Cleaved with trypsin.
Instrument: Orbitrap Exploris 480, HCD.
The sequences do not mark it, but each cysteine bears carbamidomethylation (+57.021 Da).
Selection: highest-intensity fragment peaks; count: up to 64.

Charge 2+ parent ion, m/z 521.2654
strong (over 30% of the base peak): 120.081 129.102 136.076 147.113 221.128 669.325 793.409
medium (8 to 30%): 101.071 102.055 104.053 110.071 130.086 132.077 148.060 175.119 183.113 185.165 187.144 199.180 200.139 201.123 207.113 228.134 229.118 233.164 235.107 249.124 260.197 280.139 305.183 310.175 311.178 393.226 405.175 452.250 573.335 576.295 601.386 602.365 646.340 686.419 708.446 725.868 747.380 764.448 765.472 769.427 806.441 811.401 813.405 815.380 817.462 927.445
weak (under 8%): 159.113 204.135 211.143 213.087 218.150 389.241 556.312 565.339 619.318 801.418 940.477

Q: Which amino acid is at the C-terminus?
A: Lysine, i.e. K.

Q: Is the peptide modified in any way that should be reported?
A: No modifications to list.

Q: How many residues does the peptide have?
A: Number of residues: 8.

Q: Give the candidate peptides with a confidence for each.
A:
1. TFFEQIEK (98%)

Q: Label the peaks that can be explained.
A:
147.113: y1
389.241: y3
646.340: y5
793.409: y6
940.477: y7
249.124: b2
129.102: y1-H2O
130.086: y1-NH3
221.128: a2
405.175: internal FEQ
101.071: Imm-Q
102.055: Imm-E
120.081: Imm-F
Another precursor seems to contribute: AAHLPEQMIQNIAK/3 at m/z 521.95, with y2 218.150, b3 280.139, b4 393.226, y5 573.335, b6 619.318, y6 686.419, b7 747.380, y7 817.462